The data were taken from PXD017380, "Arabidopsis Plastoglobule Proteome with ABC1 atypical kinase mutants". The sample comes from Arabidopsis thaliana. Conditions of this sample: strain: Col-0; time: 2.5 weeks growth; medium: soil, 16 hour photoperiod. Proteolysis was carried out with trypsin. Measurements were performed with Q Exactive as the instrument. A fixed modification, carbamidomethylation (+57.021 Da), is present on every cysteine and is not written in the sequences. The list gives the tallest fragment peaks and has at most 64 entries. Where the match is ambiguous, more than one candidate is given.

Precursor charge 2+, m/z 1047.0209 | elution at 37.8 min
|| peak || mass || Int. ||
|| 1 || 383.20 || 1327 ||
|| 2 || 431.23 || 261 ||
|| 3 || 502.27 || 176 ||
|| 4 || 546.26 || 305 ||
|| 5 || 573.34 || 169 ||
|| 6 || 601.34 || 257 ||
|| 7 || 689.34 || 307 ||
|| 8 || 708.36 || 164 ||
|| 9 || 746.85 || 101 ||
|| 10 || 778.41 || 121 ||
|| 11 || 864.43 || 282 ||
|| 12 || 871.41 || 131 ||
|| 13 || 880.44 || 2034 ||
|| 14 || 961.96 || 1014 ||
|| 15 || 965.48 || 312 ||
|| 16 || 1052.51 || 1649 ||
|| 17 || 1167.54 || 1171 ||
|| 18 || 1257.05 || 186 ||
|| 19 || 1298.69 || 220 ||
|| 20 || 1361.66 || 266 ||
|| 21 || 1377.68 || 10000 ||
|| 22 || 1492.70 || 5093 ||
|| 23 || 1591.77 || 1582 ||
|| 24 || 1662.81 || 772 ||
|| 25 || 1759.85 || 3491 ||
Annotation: 864.43 (y7), 965.48 (y8), 1052.51 (y9), 1167.54 (y10), 1377.68 (y12), 689.34 (y12^2), 1492.70 (y13), 746.85 (y13^2), 1591.77 (y14), 1662.81 (y15), 1759.85 (y16), 880.44 (y16^2), 961.96 (y17^2), 431.23 (b4), 502.27 (b5), 601.34 (b6), 573.34 (a6)
Best match: GIYPAVDPLDSTSTM[+15.9949]LQP[+15.9949]R
How sure: likely